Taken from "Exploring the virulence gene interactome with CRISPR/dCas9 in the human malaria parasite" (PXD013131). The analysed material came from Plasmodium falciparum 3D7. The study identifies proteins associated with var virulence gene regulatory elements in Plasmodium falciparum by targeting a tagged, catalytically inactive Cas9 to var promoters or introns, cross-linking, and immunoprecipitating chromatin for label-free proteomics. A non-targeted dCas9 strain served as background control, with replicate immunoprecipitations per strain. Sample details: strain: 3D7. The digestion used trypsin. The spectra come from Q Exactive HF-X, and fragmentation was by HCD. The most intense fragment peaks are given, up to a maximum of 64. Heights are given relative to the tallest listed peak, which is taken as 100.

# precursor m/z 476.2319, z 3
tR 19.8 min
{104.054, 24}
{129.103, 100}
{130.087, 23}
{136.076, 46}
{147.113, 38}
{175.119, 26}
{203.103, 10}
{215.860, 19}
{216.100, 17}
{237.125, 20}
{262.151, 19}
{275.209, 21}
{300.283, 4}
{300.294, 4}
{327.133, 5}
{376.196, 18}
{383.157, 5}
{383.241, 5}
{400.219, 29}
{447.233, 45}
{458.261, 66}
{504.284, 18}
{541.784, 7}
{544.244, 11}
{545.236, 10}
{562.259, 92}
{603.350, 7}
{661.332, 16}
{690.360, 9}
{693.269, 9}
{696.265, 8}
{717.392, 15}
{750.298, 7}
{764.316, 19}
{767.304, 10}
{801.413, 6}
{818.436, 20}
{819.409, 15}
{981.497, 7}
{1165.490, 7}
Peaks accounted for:
147.113 y(1)
275.209 y(2)
504.284 y(4)
603.350 y(5)
717.392 y(6)
818.436 y(7)
981.497 y(8)
541.784 y(9)(2+)
216.100 b(2)
129.103 y(1)-H2O
130.087 y(1)-NH3
801.413 y(7)-NH3
327.133 b(3)-H2O
693.269 b(6)-NH3
136.076 Y immonium
Rank 1: NTETYTNVNDKK - 99%
Calculated monoisotopic mass: 1425.6736 Da | Precursor mass error: +0.2 ppm | Intensity explained: 40% | Cleavages seen: 9 of 11 | Precursor neutral mass: 1425.674 Da | Order not fixed by the main ion series: N1-T2, N9-D10